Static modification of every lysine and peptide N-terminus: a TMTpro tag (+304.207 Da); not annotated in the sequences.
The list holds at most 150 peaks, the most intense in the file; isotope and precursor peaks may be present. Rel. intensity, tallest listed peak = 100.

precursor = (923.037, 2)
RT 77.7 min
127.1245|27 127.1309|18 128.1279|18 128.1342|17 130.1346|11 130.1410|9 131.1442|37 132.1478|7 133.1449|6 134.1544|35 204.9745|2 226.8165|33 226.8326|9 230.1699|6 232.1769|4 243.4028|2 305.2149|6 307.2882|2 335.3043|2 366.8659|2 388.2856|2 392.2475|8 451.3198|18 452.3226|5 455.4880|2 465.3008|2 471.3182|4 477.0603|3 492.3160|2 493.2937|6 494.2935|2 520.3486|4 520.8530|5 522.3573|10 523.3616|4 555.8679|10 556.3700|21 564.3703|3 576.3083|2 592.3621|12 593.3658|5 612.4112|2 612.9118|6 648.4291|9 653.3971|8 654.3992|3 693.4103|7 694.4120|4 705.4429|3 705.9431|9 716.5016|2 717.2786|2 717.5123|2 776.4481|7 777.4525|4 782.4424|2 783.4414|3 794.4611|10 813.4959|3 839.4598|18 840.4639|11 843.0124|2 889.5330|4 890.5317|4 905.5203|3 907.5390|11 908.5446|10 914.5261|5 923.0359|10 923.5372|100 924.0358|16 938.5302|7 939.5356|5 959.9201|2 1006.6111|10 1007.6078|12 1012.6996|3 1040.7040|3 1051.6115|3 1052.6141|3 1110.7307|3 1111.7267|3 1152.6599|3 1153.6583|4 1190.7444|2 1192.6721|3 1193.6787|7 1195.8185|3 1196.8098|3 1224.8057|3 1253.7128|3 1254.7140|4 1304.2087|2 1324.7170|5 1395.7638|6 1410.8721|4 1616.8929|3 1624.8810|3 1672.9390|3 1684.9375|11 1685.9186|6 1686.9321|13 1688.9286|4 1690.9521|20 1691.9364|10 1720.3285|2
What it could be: {"STVTTLVGEMAK": "99%"}
Chemical formula: C68[13C]14H143N15[15N]4O25S | Calculated mass: 1844.0574 Da | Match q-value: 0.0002 | Neutral mass: 1844.059 Da | Order not shown by the fragments: none
Matched peaks:
- 127.1245: tag reporter
- 127.1309: tag reporter
- 128.1279: tag reporter
- 128.1342: tag reporter
- 130.1346: tag reporter
- 130.1410: tag reporter
- 131.1442: tag reporter
- 132.1478: tag reporter
- 133.1449: tag reporter
- 134.1544: tag reporter
- 305.2149: whole tag
- 392.2475: b1
- 451.3198: y1
- 452.3226: y1+i
- 465.3008: a2
- 493.2937: b2
- 494.2935: b2+i
- 522.3573: y2
- 523.3616: y2+i
- 564.3703: a3
- 592.3621: b3
- 593.3658: b3+i
- 653.3971: y3
- 654.3992: y3+i
- 693.4103: b4
- 694.4120: b4+i
- 776.4481: b5-H2O
- 777.4525: b5-H2O+i
- 782.4424: y4
- 794.4611: b5
- 839.4598: y5
- 840.4639: y5+i
- 889.5330: b6-H2O
- 890.5317: b6-H2O+i
- 907.5390: b6
- 908.5446: b6+i
- 914.5261: parent-NH3^2
- 923.0359: parent^2
- 938.5302: y6
- 939.5356: y6+i
- 1006.6111: b7
- 1007.6078: b7+i
- 1051.6115: y7
- 1052.6141: y7+i
- 1152.6599: y8
- 1153.6583: y8+i
- 1192.6721: b9
- 1253.7128: y9
- 1254.7140: y9+i

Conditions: Digest: trypsin. Data acquired on Orbitrap Fusion Lumos.